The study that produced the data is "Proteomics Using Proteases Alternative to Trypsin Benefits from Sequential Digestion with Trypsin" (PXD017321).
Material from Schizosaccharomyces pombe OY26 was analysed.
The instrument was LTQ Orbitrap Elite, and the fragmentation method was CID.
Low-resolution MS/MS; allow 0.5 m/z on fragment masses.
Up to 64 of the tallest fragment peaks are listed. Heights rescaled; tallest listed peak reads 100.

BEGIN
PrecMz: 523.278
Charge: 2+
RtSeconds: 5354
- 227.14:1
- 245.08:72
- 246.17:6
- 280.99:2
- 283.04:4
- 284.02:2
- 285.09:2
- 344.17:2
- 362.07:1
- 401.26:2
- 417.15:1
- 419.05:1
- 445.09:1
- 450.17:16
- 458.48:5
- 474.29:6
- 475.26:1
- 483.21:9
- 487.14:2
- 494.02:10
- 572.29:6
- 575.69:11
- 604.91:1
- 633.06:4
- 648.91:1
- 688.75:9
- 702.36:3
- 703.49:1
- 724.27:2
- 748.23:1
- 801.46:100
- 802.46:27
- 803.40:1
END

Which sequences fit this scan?
* RLGFPMVPE, very high

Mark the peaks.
{"801.46": "b7", "245.08": "y2", "802.46": "b7 M+1", "474.29": "b4", "572.29": "y5", "702.36": "b6", "401.26": "b7^2", "344.17": "y3", "703.49": "b6 M+1"}

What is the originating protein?
Saccharopine dehydrogenase [NAD(+), L-lysine-forming] (lys3, Q09694), residues 53 to 61.